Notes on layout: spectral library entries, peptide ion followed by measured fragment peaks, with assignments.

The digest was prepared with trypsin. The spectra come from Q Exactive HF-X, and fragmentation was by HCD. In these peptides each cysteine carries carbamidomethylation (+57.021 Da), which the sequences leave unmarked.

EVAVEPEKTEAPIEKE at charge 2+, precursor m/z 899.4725
100.049 (10)
129.104 (67)
143.119 (9) (internal VA-CO)
171.115 (19) (internal VA)
201.126 (34) (a2)
211.110 (8) (b2-H2O)
229.121 (44) (b2)
240.137 (48)
258.148 (13) (y2-H2O)
276.159 (69) (y2)
282.149 (26) (b3-H2O)
300.159 (100) (b3)
300.920 (6)
340.191 (11) (internal PIE)
353.224 (21)
355.202 (13) (internal PEK)
358.165 (9)
371.234 (20) (a4)
381.218 (26) (b4-H2O)
387.193 (15) (y3-H2O)
399.229 (34) (b4)
405.204 (34) (y3)
429.204 (20)
468.290 (16) (internal PIEK)
500.280 (8) (y4-H2O)
510.263 (6) (b5-H2O)
528.273 (28) (b5)
615.343 (58) (y5)
635.838 (25) (y11++)
656.334 (24) (internal PEKTEA)
686.381 (21) (y6)
691.350 (9) (y12-H2O++)
700.361 (10) (y12++)
700.858 (10) (y12++ 13C)
749.897 (12) (y13++)
785.409 (35) (y14++)
815.425 (5) (y7)
834.948 (7) (y15++)
835.453 (9) (y15++ 13C)
866.475 (15)
869.451 (5)
881.462 (9)
883.443 (7)
890.468 (37) (p-H2O++)
890.966 (51) (p-NH3++)
901.441 (48)
916.481 (10) (y8)
995.519 (21)
1044.571 (11) (y9)
1112.560 (12) (b10)
1123.622 (13)
1124.588 (15)
1165.611 (6)
1183.603 (33) (b11)
1252.663 (12) (y11-H2O)
1270.670 (92) (y11)
1345.580 (7)
1381.702 (8) (y12-H2O)
1393.740 (11) (b13)
1399.712 (32) (y12)
1401.708 (6)
1498.778 (8) (y13)
1522.785 (19) (b14)
1570.826 (5)
Posterior probability: 0.99

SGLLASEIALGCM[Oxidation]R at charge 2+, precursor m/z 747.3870
104.055 (32) (immonium M)
129.103 (5)
136.077 (5)
175.121 (15) (y1)
181.099 (10)
185.094 (6)
201.107 (16)
201.126 (9)
213.090 (50)
229.102 (17)
258.148 (38) (b3)
298.178 (5)
322.192 (48)
326.175 (38)
329.187 (6)
344.132 (73)
371.237 (7) (b4)
414.278 (6) (a5)
429.222 (27)
441.204 (24)
442.268 (7) (b5)
457.218 (24)
464.234 (18)
475.217 (10) (y4-CH4SO)
512.241 (10)
534.274 (81)
539.213 (23) (y4)
566.295 (37)
567.281 (5)
572.246 (21)
575.287 (6)
583.282 (6)
588.295 (5)
593.279 (15)
640.339 (6) (b7-H2O)
643.282 (6)
652.300 (13) (y5)
658.336 (5)
659.340 (11) (y6-CH4SO)
672.328 (6)
681.331 (43)
692.347 (13)
723.338 (22) (y6)
737.846 (6)
738.347 (6)
772.421 (7) (y7-CH4SO)
779.382 (41)
836.423 (14) (y7)
850.419 (63)
901.457 (5)
921.458 (57)
965.472 (9) (y8)
988.503 (17) (y9-CH4SO)
989.486 (5)
1019.447 (5)
1034.518 (8)
1036.486 (100)
1052.500 (21) (y9)
1059.542 (11) (y10-CH4SO)
1123.539 (15) (y10)
1131.586 (15)
1149.573 (26)
1264.602 (27)
1361.662 (9)
Posterior probability: 0.99

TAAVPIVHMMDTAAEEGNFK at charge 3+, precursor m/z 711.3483
101.073 (6)
110.073 (9) (immonium H)
120.082 (4) (immonium F)
129.104 (4) (y1-H2O)
130.088 (3) (y1-NH3)
136.078 (8)
143.120 (12) (internal AV-CO)
145.099 (52) (a2)
147.115 (6) (y1)
171.115 (3) (internal AV)
173.094 (68) (b2)
183.152 (10) (internal PI-CO)
199.110 (8)
211.147 (17) (internal PI)
215.142 (6)
235.147 (11)
237.138 (6) (internal VH)
243.137 (8)
244.132 (100) (b3)
263.142 (5)
269.110 (5) (internal HM)
288.206 (4)
294.185 (7) (y2)
300.935 (3)
310.217 (12) (internal VPI)
315.207 (17) (a4)
334.181 (3)
343.202 (11) (b4)
368.180 (4) (internal VHM)
378.218 (4)
381.254 (3) (internal AVPI)
408.230 (3) (y3)
419.282 (4)
447.278 (12) (internal PIVH)
465.251 (10) (y4)
519.298 (3)
578.319 (10) (internal PIVHM)
594.297 (10) (y5)
603.318 (3)
709.361 (3) (internal PIVHMM)
723.344 (9) (y6)
740.824 (21) (y13++)
790.359 (11) (y14++)
794.379 (9) (y7)
824.391 (5)
865.417 (6) (y8)
886.418 (4) (y16-H2O++)
895.428 (55) (y16++)
944.960 (5) (y17++)
966.465 (8) (y9)
980.482 (7) (y18++)
996.478 (3)
1016.561 (6)
1067.513 (4)
1081.491 (8) (y10)
1087.596 (3)
1158.634 (8)
1178.615 (3)
1196.561 (3)
1212.536 (16) (y11)
1325.588 (3)
1343.578 (16) (y12)
1480.639 (12) (y13)
1579.710 (3) (y14)
Posterior probability: 0.90

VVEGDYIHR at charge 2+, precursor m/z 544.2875
101.073 (3)
110.073 (5) (immonium H)
120.083 (10)
129.068 (3)
129.104 (12)
136.078 (11) (immonium Y)
143.083 (7)
147.115 (7)
171.079 (8)
171.152 (100) (a2)
175.121 (37) (y1)
187.110 (9)
188.105 (16)
191.121 (6)
198.090 (4)
199.147 (39) (b2)
201.126 (9) (internal VE-CO)
202.086 (3)
216.101 (19)
229.121 (8) (internal VE)
230.080 (12)
244.170 (4)
251.106 (6)
272.175 (4)
276.171 (8)
285.158 (6)
288.207 (8)
295.158 (4) (y2-NH3)
300.943 (3)
312.182 (26) (y2)
380.697 (4) (y6++)
394.206 (9)
425.267 (14) (y3)
436.212 (15) (y7-H2O++)
437.737 (4)
445.222 (7) (y7++)
471.241 (5)
479.256 (4)
487.773 (4)
488.260 (6)
493.253 (4)
494.752 (8) (y8++)
513.766 (3)
526.319 (18)
527.763 (4)
528.257 (3)
536.272 (5)
536.770 (8)
588.333 (23) (y4)
620.294 (3)
650.356 (3)
673.388 (16)
690.345 (4)
703.360 (8) (y5)
760.395 (57)
761.388 (11)
787.404 (13)
791.385 (6)
857.437 (7)
871.421 (11) (y7-H2O)
874.464 (34)
889.428 (93) (y7)
985.499 (4)
988.496 (11) (y8)
Posterior probability: 0.99